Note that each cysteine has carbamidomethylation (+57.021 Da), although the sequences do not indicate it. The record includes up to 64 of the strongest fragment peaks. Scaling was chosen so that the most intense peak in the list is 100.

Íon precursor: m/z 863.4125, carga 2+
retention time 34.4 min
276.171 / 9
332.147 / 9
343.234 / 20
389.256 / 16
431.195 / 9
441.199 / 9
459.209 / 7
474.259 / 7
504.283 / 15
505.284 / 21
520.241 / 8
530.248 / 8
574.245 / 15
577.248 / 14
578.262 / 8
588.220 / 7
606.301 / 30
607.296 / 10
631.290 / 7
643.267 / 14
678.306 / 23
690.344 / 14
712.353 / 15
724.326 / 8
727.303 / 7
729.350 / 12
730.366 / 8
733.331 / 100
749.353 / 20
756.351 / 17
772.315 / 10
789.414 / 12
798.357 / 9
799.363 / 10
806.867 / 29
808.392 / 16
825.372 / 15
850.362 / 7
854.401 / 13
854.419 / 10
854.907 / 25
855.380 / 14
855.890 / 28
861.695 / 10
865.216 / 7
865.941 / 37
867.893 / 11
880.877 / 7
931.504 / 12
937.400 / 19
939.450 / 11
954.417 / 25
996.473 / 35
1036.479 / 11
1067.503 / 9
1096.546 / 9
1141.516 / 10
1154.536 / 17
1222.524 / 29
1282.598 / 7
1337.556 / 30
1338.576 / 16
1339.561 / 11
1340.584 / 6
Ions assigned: 733.331 y13²⁺, 1337.556 y12, 606.301 y5, 1222.524 y11, 806.867 y14²⁺, 854.907 p-NH3²⁺, 937.400 y8, 389.256 b3, 504.283 b4, 574.245 y10-H2O²⁺, 690.344 b6, 854.401 p-H2O²⁺, 789.414 b7, 1036.479 y9, 798.357 y14-NH3²⁺, 724.326 y13-H2O²⁺, 850.362 y7
Suggested sequence: IFKN(+0.98)GEVSEDYNGPR (very strong)
Chemical formula: C75H112N20O27
Monoisotopic mass: 1724.8006 Da
Share of listed intensity explained: 39%
Bond coverage: 8 of 14
Precursor neutral mass: 1724.810 Da
Order not fixed by the main ion series: G5-E6, E9-D10, Y11-R15

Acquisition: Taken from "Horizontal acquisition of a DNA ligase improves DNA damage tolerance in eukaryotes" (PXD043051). Source organism: Adineta vaga. Conditions of this sample: material: whole animal soluble protein extract. Digestion enzyme: trypsin. MS/MS acquired on timsTOF Pro.